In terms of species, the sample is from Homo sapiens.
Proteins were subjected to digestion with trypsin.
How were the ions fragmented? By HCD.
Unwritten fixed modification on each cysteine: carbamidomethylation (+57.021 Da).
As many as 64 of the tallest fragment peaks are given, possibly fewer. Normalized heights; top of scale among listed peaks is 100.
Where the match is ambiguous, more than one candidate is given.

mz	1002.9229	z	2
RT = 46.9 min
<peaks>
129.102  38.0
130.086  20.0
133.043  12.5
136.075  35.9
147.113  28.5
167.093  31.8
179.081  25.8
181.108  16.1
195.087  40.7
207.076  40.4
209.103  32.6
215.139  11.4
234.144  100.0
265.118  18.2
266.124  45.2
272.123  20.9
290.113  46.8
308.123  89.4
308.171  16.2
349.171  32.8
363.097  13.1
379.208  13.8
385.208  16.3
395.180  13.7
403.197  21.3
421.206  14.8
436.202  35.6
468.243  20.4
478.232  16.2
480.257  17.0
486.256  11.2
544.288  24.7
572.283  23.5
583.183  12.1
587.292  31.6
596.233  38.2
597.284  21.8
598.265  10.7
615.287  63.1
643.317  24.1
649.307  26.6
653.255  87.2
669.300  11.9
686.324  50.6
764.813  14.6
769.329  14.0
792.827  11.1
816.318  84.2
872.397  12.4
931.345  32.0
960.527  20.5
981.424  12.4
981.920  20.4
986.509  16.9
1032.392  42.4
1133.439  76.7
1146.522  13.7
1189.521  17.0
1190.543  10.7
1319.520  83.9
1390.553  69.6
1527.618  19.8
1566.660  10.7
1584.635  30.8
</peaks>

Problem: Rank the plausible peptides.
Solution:
1. [+43.0058]-YTIGHAWTTDYGCSDSK: firm

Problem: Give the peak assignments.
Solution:
147.113 → y1+
234.144 → y2+
349.171 → y3+
436.202 → y4+
596.233 → y5+
653.255 → y6+
816.318 → y7+
931.345 → y8+
1032.392 → y9+
1133.439 → y10+
1319.520 → y11+
1390.553 → y12+
1527.618 → y13+
1584.635 → y14+
792.827 → y14++
207.076 → b1+
308.123 → b2+
421.206 → b3+
478.232 → b4+
615.287 → b5+
686.324 → b6+
872.397 → b7+
1189.521 → b10+
129.102 → y1-H2O+
130.086 → y1-NH3+
290.113 → b2-H2O+
403.197 → b3-H2O+
179.081 → a1+
587.292 → a5+
167.093 → int. GH-CO
181.108 → int. HA-CO
195.087 → int. GH
209.103 → int. HA
215.139 → int. TI
266.124 → int. GHA
308.171 → int. IGH
363.097 → int. CSD
379.208 → int. IGHA
395.180 → int. HAW
133.043 → C(cam) immonium
136.075 → Y immonium

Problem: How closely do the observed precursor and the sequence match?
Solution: Calculation gives m/z 1002.9233, hence an error of -0.4 ppm.

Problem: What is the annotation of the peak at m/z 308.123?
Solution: The ion at m/z 308.123 is b2+, corresponding to the first 2 residues (YT), charge 1+.